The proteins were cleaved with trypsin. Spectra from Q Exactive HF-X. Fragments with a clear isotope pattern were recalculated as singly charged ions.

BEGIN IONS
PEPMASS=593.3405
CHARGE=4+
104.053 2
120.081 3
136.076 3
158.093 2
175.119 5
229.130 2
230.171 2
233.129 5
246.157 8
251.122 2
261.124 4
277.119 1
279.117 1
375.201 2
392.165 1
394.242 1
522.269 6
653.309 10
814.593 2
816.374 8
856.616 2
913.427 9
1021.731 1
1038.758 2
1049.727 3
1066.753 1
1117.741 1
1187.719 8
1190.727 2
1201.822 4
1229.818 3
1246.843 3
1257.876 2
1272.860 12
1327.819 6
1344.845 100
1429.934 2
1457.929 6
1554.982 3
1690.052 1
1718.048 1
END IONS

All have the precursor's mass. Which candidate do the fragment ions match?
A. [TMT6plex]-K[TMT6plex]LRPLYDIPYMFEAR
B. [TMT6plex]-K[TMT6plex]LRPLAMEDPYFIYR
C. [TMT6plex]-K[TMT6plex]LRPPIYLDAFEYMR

Best fit: A
How many b and y ions does each candidate match? 14 for A, 3 for B and 4 for C.

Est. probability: 0.99
Identified fragments: [(175.119, "y1"), (246.157, "y2"), (375.201, "y3"), (522.269, "y4"), (653.309, "y5"), (816.374, "y6"), (913.427, "y7"), (856.616, "b3"), (1066.753, "b5"), (1229.818, "b6"), (1344.845, "b7"), (1457.929, "b8"), (1554.982, "b9"), (1718.048, "b10"), (158.093, "y1-NH3"), (229.130, "y2-NH3"), (1049.727, "b5-NH3"), (1327.819, "b7-NH3"), (1038.758, "a5"), (1201.822, "a6"), (1429.934, "a8"), (1690.052, "a10"), (233.129, "int PY-CO"), (251.122, "int MF-CO"), (261.124, "int PY"), (277.119, "int FE"), (279.117, "int MF"), (392.165, "int PYM"), (104.053, "imm M"), (120.081, "imm F"), (136.076, "imm Y"), (230.171, "whole tag")]